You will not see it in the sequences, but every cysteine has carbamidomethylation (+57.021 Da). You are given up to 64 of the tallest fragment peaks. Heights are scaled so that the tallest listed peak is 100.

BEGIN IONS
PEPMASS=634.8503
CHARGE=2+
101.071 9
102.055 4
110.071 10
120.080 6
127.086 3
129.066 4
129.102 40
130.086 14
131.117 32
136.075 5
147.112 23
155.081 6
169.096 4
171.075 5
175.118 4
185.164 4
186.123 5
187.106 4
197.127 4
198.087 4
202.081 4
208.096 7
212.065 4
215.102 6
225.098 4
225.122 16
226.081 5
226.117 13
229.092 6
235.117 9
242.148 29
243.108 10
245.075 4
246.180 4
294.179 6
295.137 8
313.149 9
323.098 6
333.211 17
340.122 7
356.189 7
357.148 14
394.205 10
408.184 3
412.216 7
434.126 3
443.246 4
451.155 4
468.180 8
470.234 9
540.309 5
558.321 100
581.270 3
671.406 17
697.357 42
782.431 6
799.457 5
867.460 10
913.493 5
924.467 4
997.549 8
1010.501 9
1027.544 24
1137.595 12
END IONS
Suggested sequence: IQNNQLPQSVK [0.99]
Modified residues: none; Chemical formula: C54H93N17O18; Calculated mass: 1267.6884 Da; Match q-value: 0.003; Specificity: one end was not made by the enzyme; Residues the ladder does not order: I1-Q2, P7-Q8
Peak assignments: {"101.071": "immonium Q", "129.102": "y1-H2O", "130.086": "y1-NH3", "147.112": "y1", "169.096": "internal SV-H2O", "187.106": "internal SV", "225.122": "b2-NH3", "226.117": "internal PQ", "229.092": "internal NN", "242.148": "b2", "243.108": "internal QN", "246.180": "y2", "295.137": "internal PQS-H2O", "313.149": "internal PQS", "333.211": "y3", "356.189": "b3", "357.148": "internal QNN", "412.216": "internal PQSV", "470.234": "b4", "540.309": "y5-H2O", "558.321": "y5", "581.270": "b5-NH3", "671.406": "y6", "782.431": "y7-NH3", "799.457": "y7", "913.493": "y8", "1027.544": "y9", "1137.595": "y10-H2O"}

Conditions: Enzymatic digestion was performed using trypsin. The measurements were made on Q Exactive. Fragment m/z values are singly charged equivalents where a charge could be assigned, and as recorded otherwise.